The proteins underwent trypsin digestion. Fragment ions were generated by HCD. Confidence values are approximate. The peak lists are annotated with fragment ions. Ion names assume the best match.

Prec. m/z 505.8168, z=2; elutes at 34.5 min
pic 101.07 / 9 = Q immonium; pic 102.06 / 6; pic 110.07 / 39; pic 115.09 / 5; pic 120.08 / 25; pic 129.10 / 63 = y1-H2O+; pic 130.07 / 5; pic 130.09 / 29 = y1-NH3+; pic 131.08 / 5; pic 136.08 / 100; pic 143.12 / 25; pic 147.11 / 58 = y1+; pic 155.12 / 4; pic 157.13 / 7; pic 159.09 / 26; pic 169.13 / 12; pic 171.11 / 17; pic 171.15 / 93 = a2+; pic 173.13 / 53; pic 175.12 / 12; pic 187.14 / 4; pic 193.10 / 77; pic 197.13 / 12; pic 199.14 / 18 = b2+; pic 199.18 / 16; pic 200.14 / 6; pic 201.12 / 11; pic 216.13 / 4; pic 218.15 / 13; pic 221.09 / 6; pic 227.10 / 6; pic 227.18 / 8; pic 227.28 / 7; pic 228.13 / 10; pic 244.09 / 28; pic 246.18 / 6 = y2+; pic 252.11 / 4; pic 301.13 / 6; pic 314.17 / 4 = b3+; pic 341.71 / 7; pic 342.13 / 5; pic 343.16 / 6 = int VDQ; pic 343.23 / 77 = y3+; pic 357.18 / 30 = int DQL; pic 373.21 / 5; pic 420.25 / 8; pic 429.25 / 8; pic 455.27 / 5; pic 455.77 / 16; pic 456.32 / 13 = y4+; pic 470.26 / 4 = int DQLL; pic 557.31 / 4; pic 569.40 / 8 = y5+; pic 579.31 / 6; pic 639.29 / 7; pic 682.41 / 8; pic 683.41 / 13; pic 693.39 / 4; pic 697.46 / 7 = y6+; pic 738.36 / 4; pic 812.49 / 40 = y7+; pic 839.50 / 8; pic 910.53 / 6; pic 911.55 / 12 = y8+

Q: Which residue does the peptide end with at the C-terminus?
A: The residue is lysine (K).

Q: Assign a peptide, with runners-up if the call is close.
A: VVDQLLPVK
Estimated probability: 0.99
Lower-ranked matches: none found

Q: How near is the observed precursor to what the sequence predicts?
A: Using the theoretical m/z of 505.8159, one obtains an error of +1.8 ppm.